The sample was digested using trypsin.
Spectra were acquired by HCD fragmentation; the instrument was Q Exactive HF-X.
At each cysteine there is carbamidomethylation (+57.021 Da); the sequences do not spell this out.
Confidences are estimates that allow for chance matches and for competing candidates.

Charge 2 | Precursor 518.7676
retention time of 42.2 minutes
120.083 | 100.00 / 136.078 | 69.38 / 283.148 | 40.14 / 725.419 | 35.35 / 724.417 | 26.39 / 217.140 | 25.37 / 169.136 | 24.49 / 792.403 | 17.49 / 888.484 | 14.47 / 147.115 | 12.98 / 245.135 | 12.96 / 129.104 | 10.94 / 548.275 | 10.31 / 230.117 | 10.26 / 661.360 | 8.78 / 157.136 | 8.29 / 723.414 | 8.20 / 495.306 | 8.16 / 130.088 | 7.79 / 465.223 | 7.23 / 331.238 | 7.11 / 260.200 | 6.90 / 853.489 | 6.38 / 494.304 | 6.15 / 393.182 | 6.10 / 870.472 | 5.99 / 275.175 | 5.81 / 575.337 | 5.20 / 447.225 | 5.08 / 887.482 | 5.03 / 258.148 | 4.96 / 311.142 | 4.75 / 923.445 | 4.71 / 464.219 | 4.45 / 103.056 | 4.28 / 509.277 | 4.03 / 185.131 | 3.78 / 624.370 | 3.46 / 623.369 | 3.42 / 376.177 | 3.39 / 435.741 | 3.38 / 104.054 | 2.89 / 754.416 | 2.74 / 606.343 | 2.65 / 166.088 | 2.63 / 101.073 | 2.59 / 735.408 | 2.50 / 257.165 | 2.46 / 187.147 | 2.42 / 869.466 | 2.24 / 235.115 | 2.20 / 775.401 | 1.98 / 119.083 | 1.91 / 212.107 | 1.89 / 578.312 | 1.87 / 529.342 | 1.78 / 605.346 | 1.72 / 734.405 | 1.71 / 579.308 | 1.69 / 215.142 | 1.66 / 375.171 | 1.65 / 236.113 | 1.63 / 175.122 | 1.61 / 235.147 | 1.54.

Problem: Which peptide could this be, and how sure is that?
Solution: LMMLTGDQK
Certainty: 0.99

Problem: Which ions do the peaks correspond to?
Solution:
  101.073 immonium Q
  104.054 immonium M
  129.104 y1-H2O
  130.088 y1-NH3
  147.115 y1
  217.140 a2
  245.135 b2
  257.165 y2-H2O
  258.148 y2-NH3
  275.175 y2
  376.177 b3
  447.225 y4
  548.275 y5
  661.360 y6
  792.403 y7
  923.445 y8

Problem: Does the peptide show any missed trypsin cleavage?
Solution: No.

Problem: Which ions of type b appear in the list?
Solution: b2 and b3.

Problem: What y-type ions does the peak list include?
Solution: y1, y2, y4, y5, y6, y7 and y8.

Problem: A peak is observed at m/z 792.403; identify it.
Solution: m/z 792.403 is due to y7, that is, the last 7 residues (MLTGDQK), charge 1+.